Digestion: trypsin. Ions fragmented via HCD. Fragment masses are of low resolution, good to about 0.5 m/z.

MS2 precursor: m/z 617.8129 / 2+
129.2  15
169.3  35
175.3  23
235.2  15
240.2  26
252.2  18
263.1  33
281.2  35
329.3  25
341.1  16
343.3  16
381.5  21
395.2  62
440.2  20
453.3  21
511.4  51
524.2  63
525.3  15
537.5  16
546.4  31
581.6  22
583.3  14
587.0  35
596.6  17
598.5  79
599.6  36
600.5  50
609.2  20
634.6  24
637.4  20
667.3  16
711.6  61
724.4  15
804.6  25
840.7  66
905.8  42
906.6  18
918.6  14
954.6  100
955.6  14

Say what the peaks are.
954.6 [y9]; 598.5 [y6]; 840.7 [y8]; 524.2 [b4]; 395.2 [b3]; 711.6 [y7]; 511.4 [y5]; 599.6 [y6 isotope]; 281.2 [b2]; 546.4 [y10²⁺]; 175.3 [y1]; 609.2 [prec-H2O²⁺]; 637.4 [b5]; 537.5 [y10-H2O²⁺]; 343.3 [y3]; 525.3 [b4 isotope]; 724.4 [b6]; 955.6 [y9 isotope]

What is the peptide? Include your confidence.
[Acetyl]-THNEISPAPAR
P(correct): 0.99
Other contenders: n/a